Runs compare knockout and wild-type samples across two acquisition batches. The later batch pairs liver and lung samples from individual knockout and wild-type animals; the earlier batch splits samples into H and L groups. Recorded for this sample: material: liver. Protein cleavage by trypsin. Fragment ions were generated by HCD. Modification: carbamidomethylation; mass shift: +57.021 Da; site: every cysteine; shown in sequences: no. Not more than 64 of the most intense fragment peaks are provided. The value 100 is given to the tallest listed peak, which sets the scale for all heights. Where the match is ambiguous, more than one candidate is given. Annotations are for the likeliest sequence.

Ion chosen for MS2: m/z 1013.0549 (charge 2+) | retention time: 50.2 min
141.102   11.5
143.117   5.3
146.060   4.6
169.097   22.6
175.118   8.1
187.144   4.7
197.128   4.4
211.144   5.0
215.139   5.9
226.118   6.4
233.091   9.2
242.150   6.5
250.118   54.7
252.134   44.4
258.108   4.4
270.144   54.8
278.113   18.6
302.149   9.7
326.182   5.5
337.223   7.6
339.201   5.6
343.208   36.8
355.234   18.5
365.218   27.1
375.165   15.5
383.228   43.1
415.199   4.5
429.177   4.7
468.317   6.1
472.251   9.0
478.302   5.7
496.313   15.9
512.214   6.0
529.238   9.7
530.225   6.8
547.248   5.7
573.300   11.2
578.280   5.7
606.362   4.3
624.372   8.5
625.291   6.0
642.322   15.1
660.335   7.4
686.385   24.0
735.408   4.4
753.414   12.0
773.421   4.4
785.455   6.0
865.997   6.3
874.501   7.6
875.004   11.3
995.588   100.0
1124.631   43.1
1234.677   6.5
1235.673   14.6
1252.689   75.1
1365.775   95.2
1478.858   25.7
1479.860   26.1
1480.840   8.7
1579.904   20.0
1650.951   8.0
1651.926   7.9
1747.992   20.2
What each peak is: 175.118 is y1 +R | 343.208 is y3 +PA | 472.251 is y4 +E | 573.300 is y5 +T | 686.385 is y6 +L | 785.455 is y7 +V | 995.588 is y9 +PL | 1124.631 is y10 +E | 1252.689 is y11 +Q | 1365.775 is y12 +I | 1478.858 is y13 +I | 1579.904 is y14 +T | 1650.951 is y15 +A | 1747.992 is y16 +P | 874.501 is y16(2+) | 278.113 is b2 +NY | 375.165 is b3 +P | 547.248 is b5 +AT | 660.335 is b6 +I | 773.421 is b7 +I | 326.182 is y3-17 | 1234.677 is y11-18 | 1235.673 is y11-17 | 865.997 is y16-17(2+) | 429.177 is b4-17 | 529.238 is b5-18 | 530.225 is b5-17 | 642.322 is b6-18 | 250.118 is a2 | 141.102 is int. PA-28 | 169.097 is int. PA | 187.144 is int. TI-28 | 197.128 is int. TI-18 | 211.144 is int. PL | 215.139 is int. TI | 242.150 is int. IQ | 252.134 is int. PAT-18 | 258.108 is int. QE | 270.144 is int. PAT | 355.234 is int. IIQ | 383.228 is int. PATI | 496.313 is int. PATII | 624.372 is int. PATIIQ | 875.004 is y16(2+) isotope | 1479.860 is y13 isotope
Likeliest peptide: NYPATIIQEPLVLTEPAR (almost certain)
Mods: none
Chemical formula: C92H149N23O28
Calculated monoisotopic mass: 2024.0942 Da
Error: +0.5 ppm
Bond coverage: 14 of 17
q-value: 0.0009